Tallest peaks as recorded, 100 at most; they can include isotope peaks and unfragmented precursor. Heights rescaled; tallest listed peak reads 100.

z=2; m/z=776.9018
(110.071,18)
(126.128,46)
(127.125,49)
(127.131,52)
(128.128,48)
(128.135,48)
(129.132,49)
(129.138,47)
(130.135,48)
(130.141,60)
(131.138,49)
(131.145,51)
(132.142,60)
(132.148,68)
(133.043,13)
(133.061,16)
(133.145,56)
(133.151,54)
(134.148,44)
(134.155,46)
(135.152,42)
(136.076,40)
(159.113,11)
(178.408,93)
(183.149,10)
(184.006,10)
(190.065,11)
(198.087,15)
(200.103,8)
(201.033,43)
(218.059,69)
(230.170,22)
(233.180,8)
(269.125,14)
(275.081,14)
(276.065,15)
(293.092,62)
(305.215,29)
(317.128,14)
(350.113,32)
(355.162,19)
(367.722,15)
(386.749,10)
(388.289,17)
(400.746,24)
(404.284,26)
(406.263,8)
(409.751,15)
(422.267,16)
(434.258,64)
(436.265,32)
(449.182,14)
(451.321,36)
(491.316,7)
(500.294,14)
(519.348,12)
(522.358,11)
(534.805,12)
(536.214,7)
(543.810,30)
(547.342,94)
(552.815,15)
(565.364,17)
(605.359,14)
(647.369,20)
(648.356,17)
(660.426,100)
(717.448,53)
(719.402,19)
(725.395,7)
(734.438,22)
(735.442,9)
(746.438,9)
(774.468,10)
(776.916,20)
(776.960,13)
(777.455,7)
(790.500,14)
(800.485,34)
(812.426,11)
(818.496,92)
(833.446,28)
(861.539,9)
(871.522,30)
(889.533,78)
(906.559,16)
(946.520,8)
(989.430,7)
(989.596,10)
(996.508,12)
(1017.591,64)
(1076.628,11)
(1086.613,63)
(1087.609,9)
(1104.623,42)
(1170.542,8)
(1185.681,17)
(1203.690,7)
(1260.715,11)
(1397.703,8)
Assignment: (tmtpro)-EILGTAQSVGC(cam)N (confidence 99%)
Mods: a TMTpro tag on the N-terminus and carbamidomethylation on C11
Formula: C58[13C]7H110N16[15N]2O23S
Monoisotopic mass: 1551.7887 Da
Precursor mass error: +0.2 ppm
Explained intensity: 70%
Bond coverage: 10 of 11
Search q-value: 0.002
Protein: Large ribosomal subunit protein uL11 (RPL12, P30050)
Protein positions: 131-142
Fragment assignments:
mz,ion
660.43,b3
547.34,b2
818.50,b5
889.53,b6
218.06,internal GC(cam)
132.15,reporter ion
434.26,b1
1017.59,b7
1086.61,b8-H2O
293.09,y2
130.14,reporter ion
132.14,reporter ion
133.15,reporter ion
133.15,reporter ion
717.45,b4
127.13,reporter ion
131.15,reporter ion
129.13,reporter ion
127.13,reporter ion
131.14,reporter ion
128.14,reporter ion
130.14,reporter ion
128.13,reporter ion
129.14,reporter ion
126.13,reporter ion
134.16,reporter ion
134.15,reporter ion
135.15,reporter ion
1104.62,b8
800.49,b5-H2O
350.11,y3
871.52,b6-H2O
305.22,cleaved tag
1185.68,b9-H2O
276.07,y2-NH3
317.13,internal VGC(cam)
275.08,y2-H2O
449.18,y4
790.50,a5
133.04,immonium C(cam)
519.35,a2
1260.72,b10
190.07,internal GC(cam)-CO
1076.63,a8
989.60,a7
861.54,a6
1087.61,b8-H2O isotope
406.26,a1
200.10,internal AQ
989.43,y10-NH3
536.21,y5
1203.69,b9

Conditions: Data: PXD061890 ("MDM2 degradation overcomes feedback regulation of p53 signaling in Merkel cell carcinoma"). The sample comes from Homo sapiens. Cells lysed in 8 M urea/EPPS, reduced (TCEP), alkylated (iodoacetamide), methanol-chloroform precipitated, trypsin digested, TMT labelled and fractionated; analysed on Orbitrap Fusion Lumos. Enzyme used for proteolysis: trypsin. Precursors were fragmented using HCD; instrument: Orbitrap Fusion Lumos.